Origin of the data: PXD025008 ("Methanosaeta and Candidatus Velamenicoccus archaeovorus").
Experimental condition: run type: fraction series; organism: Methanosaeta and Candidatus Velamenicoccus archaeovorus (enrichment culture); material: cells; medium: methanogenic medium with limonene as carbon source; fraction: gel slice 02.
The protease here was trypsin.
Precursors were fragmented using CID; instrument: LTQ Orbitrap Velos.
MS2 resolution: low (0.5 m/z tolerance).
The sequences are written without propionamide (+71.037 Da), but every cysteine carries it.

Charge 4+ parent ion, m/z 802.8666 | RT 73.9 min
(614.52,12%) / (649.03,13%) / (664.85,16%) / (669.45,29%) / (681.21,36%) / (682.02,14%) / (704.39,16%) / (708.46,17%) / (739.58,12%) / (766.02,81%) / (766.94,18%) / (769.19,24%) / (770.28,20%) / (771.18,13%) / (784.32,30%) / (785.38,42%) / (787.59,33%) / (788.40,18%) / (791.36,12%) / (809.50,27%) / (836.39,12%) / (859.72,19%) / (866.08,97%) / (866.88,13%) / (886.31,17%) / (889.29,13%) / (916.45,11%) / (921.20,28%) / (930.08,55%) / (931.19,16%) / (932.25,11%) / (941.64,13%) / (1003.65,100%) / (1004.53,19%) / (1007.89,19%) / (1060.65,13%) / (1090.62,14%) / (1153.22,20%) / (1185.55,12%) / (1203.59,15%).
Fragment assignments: 1003.65 y18²⁺, 866.08 y16²⁺, 766.02 y14²⁺, 930.08 y17²⁺, 787.59 y7 or b15-H2O²⁺, 809.50 y15²⁺, 1153.22 y21²⁺, 859.72 y24³⁺, 708.46 y13²⁺, 704.39 b7, 1203.59 b12, 1090.62 b11, 1185.55 b12-H2O, 916.45 y8
Leading candidate: STESDLATVDAIFQISDSPESVEEGEMHGK (very likely)
Elemental formula: C134H210N34O55S | Calculated monoisotopic mass: 3207.4401 Da | Backbone bonds with an ion: 11 of 29 | Residues the ladder does not order: S1-L6, T8-V9, D10-A11, S18-V22, E23-K30